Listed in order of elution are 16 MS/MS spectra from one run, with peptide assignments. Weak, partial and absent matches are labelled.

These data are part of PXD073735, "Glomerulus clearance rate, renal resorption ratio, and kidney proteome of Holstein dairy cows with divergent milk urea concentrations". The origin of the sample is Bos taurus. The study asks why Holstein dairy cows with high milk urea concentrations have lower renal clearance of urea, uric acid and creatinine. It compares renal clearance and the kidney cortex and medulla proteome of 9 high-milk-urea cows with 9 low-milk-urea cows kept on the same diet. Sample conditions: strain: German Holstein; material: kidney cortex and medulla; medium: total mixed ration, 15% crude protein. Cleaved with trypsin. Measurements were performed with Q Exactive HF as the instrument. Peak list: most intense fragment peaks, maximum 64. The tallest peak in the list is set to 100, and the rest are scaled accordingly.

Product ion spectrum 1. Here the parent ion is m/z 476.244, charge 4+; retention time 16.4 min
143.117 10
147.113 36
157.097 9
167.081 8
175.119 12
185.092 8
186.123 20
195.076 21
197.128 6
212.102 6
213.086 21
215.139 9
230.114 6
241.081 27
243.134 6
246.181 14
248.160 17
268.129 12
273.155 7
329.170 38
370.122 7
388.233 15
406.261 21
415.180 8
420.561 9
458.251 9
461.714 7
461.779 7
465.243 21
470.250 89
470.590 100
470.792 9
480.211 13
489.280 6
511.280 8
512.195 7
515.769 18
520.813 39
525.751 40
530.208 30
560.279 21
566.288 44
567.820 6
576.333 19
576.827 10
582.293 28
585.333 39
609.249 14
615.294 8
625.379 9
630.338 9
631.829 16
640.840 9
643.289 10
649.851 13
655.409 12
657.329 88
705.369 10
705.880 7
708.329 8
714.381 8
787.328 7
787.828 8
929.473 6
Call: (fo)-KEEDIKTTSGKPGDNVR
P(correct): 85%
Alternative assignments: something else [15%]
Chemical formula: C78H132N24O31
Bond coverage: 11 of 16
Species: Bos taurus
Peak identities:
  157.097 b1
  175.119 y1
  268.129 b2-H2O
  273.155 internal SGK
  329.170 y6^2
  388.233 y3
  415.180 b3
  420.561 y12^3
  458.251 y13^3
  465.243 y9^2
  512.195 b4-H2O
  515.769 y10^2
  530.208 b4
  560.279 y5
  566.288 y11^2
  615.294 a5
  630.338 y12^2
  643.289 b5
  657.329 y6
  929.473 y9

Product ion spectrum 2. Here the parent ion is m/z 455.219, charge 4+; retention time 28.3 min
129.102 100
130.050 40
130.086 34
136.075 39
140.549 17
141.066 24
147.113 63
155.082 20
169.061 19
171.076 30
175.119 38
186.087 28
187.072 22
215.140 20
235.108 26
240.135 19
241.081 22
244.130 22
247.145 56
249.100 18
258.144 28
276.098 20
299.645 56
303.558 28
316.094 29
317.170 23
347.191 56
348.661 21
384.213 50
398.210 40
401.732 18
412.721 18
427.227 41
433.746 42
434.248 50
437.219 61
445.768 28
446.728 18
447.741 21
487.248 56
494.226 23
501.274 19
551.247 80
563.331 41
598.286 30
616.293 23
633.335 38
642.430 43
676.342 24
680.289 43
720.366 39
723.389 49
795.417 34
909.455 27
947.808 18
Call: RKTDFFVGGEEGM(ox)AEK as its M+1 isotope
P(correct): 99%
Alternative assignments: none close
Chemical formula: C78H121N21O27S
Bond coverage: 8 of 15
Species: Bos taurus
Peak identities:
  129.102 y1-H2O
  130.086 y1-NH3
  147.113 y1
  258.144 y2-H2O
  276.098 internal GM(ox)A
  347.191 y3
  398.210 b6^2
  447.741 b7^2
  487.248 y5-CH4SO
  494.226 y4
  501.274 b4
  551.247 y5
  616.293 y6-CH4SO
  680.289 y6
  795.417 b6

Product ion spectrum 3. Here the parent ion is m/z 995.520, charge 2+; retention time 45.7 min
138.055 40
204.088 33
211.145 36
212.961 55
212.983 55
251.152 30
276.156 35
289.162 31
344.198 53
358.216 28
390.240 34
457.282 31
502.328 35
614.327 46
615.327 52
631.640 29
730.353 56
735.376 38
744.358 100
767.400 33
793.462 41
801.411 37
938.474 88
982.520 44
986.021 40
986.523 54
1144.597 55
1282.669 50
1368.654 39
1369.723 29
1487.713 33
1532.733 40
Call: IPFVYSHYTSPGHIIEK as its M+2 isotope
P(correct): 90%
Alternative assignments: none close
Chemical formula: C95H138N22O25
Bond coverage: 7 of 16
Peak identities:
  211.145 b2
  276.156 y2
  344.198 internal PFV
  358.216 b3
  457.282 b4
  502.328 y4
  793.462 y7
  986.021 p-NH3^2
  986.523 p-NH3^2+i
  1144.597 y10

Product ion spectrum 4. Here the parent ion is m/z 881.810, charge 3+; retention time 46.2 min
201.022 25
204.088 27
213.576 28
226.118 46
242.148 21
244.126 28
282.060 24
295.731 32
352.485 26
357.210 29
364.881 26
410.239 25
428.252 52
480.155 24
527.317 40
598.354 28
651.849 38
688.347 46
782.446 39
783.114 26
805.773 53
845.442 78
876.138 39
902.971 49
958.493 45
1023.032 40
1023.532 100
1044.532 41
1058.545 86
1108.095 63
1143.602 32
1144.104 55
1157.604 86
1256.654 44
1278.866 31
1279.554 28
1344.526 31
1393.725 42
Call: IDKAVALQNPQAHVIENLHAAAYR as its M+1 isotope
P(correct): 90%
Alternative assignments: none close
Chemical formula: C117H188N36O34
Bond coverage: 10 of 23
Species: Bos taurus
Peak identities:
  226.118 internal PQ
  242.148 internal LQ
  244.126 internal DK
  357.210 b3
  410.239 b4-H2O
  428.252 b4
  527.317 b5
  598.354 b6
  688.347 y6
  845.442 y15^2
  1023.032 y18^2
  1023.532 y18^2+i
  1044.532 y9
  1058.545 y19^2
  1108.095 y20^2
  1143.602 y21^2
  1144.104 b22-H2O^2
  1157.604 y10
  1256.654 y11
  1393.725 y12

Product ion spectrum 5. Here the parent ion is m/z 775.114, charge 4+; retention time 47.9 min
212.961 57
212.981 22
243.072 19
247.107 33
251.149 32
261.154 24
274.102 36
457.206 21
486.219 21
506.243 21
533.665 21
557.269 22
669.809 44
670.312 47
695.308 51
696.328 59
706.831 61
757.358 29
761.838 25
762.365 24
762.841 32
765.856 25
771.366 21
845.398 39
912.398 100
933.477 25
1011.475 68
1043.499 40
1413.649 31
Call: SRPSEPEEVPVSFDQPPEGSHLPC(pam)YNK as its M+1 isotope
P(correct): 60%
Alternative assignments: something else [40%]
Peak identities:
  261.154 y2
  274.102 internal EGS
  506.243 b9^2
  557.269 b5
  695.308 y5
  706.831 y12^2
  762.365 y13-NH3^2
  912.398 b8
  1011.475 b9
  1043.499 y18^2

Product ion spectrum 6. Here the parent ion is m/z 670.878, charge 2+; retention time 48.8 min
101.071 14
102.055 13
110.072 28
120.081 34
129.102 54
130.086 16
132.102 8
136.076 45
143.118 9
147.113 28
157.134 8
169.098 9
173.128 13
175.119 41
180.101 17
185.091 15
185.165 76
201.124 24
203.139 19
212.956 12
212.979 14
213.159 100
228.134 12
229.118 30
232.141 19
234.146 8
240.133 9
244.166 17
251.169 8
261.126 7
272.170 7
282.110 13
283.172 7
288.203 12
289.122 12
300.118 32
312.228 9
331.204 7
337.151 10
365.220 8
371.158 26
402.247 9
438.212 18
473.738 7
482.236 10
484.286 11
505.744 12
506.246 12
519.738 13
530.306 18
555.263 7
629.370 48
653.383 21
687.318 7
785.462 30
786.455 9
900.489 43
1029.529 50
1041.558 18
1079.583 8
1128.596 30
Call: VLVEDGVVQAVGR
P(correct): 99%
Alternative assignments: none close
Chemical formula: C58H101N17O19
Bond coverage: 10 of 12
Species: Bos taurus
Peak identities:
  101.071 Q immonium
  102.055 E immonium
  175.119 y1
  185.165 a2
  213.159 b2
  228.134 internal AVG
  232.141 y2
  312.228 b3
  331.204 y3
  402.247 y4
  530.306 y5
  629.370 y6
  785.462 y8
  900.489 y9
  1029.529 y10
  1128.596 y11

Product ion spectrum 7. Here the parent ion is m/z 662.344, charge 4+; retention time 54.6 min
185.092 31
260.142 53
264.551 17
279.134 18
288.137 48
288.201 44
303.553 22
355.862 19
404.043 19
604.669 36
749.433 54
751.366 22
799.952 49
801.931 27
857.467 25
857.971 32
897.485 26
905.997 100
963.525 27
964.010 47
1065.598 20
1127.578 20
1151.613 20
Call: C(pam)IMTTVDPDTGVIDRKEPLETLK as its M+1 isotope
P(correct): 90%
Alternative assignments: none close
Chemical formula: C113H193N29O39S2
Bond coverage: 5 of 22
Species: Bos taurus
Peak identities:
  260.142 a2
  288.137 b2
  749.433 y13^2
  799.952 y14^2
  857.467 y15^2
  857.971 y15^2+i
  897.485 y16-NH3^2
  905.997 y16^2

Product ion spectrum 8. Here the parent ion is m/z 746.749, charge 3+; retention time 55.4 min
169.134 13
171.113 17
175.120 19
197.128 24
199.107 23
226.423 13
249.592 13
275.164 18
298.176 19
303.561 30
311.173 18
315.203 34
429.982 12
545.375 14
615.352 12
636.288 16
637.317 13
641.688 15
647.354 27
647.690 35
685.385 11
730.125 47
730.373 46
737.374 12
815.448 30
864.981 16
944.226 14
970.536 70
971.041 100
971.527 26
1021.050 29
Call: VPTPNVSVVDLTC(pam)RLEKPAK as its M+1 isotope
P(correct): 90%
Alternative assignments: none close
Chemical formula: C98H169N27O30S
Bond coverage: 6 of 19
Peak identities:
  169.134 a2
  197.128 b2
  298.176 b3
  315.203 y3
  615.352 y10^2
  647.354 y17^3
  647.690 y17^3+i
  815.448 y14^2
  864.981 y15^2
  970.536 y17^2
  971.041 y17^2+i
  1021.050 y18^2

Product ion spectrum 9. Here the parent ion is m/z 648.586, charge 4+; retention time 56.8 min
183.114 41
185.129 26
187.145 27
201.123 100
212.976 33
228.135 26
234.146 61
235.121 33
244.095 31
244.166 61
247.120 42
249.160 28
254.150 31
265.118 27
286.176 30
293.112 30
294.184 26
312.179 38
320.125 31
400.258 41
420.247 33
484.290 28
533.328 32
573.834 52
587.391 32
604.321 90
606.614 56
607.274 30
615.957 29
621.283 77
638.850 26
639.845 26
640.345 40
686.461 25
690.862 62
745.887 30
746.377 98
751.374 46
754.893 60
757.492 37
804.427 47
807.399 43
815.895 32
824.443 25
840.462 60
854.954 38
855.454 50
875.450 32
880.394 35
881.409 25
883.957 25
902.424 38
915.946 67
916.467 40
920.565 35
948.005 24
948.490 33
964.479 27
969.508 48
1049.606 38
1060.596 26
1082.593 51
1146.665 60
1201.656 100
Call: VTALYEGFTVQNEANKYQLSVSK as its M+2 isotope
P(correct): 90%
Alternative assignments: none close
Chemical formula: C116H181N29O38
Bond coverage: 8 of 22
Species: Bos taurus
Peak identities:
  183.114 b2-H2O
  201.123 b2
  234.146 y2
  244.166 a3
  254.150 b3-H2O
  286.176 internal TAL
  420.247 y4
  533.328 y5
  690.862 y12^2
  745.887 y13-H2O^2
  746.377 y13-NH3^2
  754.893 y13^2
  804.427 y14^2
  854.954 y15^2
  855.454 y15^2+i
  948.490 y17-NH3^2
  964.479 b9-H2O

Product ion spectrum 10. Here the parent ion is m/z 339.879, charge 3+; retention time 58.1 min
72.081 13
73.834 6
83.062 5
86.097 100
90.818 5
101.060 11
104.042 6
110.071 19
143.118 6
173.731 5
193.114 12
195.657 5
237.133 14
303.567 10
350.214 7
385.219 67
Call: no reliable match

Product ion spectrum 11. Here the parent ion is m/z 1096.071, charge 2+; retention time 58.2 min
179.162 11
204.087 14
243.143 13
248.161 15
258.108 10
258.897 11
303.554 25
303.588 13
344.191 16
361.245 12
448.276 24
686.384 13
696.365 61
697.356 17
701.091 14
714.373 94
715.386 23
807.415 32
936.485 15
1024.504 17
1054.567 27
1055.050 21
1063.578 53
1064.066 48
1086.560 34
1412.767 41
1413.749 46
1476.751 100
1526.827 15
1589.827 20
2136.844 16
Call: EQTGGKIPELLASGM(ox)VDSLTK as its M+1 isotope
P(correct): 90%
Alternative assignments: none close
Chemical formula: C93H160N24O34S
Bond coverage: 7 of 20
Species: Bos taurus
Peak identities:
  243.143 internal GGK
  248.161 y2
  258.108 b2
  344.191 internal TGGK
  361.245 y3
  448.276 y4
  686.384 a7
  696.365 b7-H2O
  697.356 b7-NH3
  714.373 b7
  1024.504 y10
  1086.560 p-H2O^2
  1412.767 y14-CH4SO
  1476.751 y14
  1589.827 y15

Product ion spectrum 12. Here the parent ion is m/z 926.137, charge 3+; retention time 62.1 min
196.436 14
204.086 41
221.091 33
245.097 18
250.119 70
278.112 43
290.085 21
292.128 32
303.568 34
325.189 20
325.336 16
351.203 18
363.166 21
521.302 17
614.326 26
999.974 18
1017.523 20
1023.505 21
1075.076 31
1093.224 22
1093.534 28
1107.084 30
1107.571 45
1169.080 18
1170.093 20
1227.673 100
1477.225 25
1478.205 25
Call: GYAAAEPTAN(deam)GVSM(ox)LVPIEDVGSLKGGR
P(correct): 35%
Alternative assignments: GYAAAEPTANGVSM(ox)LVPIEDVGSLKGGR as its M+1 isotope [20%]; something else [45%]
Deamidation and a 13C precursor both add about 1 Da.
Peak identities (first sequence):
  221.091 b2
  292.128 b3
  363.166 b4
  614.326 y12^2
  1017.523 y10
  1107.571 y22^2
  1227.673 y12

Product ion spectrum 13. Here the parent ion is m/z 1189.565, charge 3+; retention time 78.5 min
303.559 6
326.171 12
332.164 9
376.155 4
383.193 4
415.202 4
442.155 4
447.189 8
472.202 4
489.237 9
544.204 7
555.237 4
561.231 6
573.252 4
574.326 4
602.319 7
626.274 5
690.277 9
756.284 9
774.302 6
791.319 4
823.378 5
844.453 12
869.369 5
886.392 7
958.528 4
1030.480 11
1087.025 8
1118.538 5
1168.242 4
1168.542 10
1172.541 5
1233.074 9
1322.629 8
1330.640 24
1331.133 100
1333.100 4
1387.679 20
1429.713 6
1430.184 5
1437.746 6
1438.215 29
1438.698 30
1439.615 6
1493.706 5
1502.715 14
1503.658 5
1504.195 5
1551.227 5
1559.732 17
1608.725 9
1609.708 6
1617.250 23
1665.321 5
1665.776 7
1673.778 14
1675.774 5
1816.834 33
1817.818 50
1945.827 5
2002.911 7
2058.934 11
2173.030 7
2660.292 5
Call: ASGKVDPTYGLESSC(pam)IAGTGPDEPEKLEGAEEEK as its M+2 isotope
P(correct): 50%
Alternative assignments: something else [50%]
Peak identities:
  774.302 y7-NH3
  1087.025 y20^2
  1322.629 b26-NH3^2
  1331.133 b26^2
  1387.679 y12
  1502.715 y13
  1504.195 y28^2
  2173.030 y20

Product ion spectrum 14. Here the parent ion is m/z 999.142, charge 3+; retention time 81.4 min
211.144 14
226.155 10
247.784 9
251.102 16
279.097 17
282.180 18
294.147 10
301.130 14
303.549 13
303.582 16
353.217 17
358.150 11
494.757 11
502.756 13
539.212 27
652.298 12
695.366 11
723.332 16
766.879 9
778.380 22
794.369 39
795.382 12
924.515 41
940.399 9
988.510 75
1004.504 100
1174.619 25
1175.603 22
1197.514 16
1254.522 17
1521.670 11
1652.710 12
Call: DYLM(ox)STHFWGPVANWGLPIAAINDM(diox)K
P(correct): 35%
Alternative assignments: something else [65%]
Peak identities:
  211.144 internal LP
  251.102 a2
  279.097 b2
  282.180 internal PIA
  301.130 internal NW
  353.217 internal PIAA
  358.150 internal NWG
  502.756 y9^2
  539.212 b4
  652.298 y5
  723.332 y6
  794.369 y7
  1004.504 y9
  1174.619 y11
  1254.522 b10
  1521.670 b13

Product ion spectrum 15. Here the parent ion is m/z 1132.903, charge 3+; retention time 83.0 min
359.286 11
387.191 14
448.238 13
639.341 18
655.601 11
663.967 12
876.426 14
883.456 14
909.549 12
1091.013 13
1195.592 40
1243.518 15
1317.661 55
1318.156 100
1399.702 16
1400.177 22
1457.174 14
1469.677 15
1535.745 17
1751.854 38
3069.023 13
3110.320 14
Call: VILGTDYPFPLGELEPGKLIESMGEFDAETK as its M+1 isotope
P(correct): 60%
Alternative assignments: something else [40%]
Peak identities:
  448.238 y4
  876.426 y16^2
  1195.592 y22^2
  1243.518 y11
  1317.661 y24^2
  1318.156 y24^2+i
  1469.677 y13
  1535.745 y28^2
  1751.854 y16

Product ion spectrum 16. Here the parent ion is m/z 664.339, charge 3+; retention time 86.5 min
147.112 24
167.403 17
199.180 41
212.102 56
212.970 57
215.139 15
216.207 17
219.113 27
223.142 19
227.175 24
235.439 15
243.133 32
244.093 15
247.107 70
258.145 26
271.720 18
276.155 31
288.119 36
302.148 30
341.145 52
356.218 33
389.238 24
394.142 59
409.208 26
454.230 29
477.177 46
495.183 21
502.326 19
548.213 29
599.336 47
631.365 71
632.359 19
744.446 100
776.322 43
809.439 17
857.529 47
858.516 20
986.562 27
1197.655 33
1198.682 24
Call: (fo)-AFM(ox)TADLPNELIELLEK
P(correct): 90%
Alternative assignments: none close
Chemical formula: C89H143N19O30S
Bond coverage: 12 of 16
Species: Bos taurus
Peak identities:
  147.112 y1
  199.180 internal LI-CO
  212.102 internal PN
  215.139 internal EL-CO
  219.113 a2
  227.175 internal LI
  243.133 internal EL
  244.093 internal NE
  247.107 b2
  258.145 y2-H2O
  276.155 y2
  288.119 internal TAD
  341.145 internal PNE
  356.218 internal ELI
  389.238 y3
  394.142 b3
  454.230 internal LPNE
  477.177 b4-H2O
  495.183 b4
  502.326 y4
  548.213 b5-H2O
  599.336 y10^2
  631.365 y5
  744.446 y6
  776.322 b7-H2O
  857.529 y7
  986.562 y8
  1197.655 y10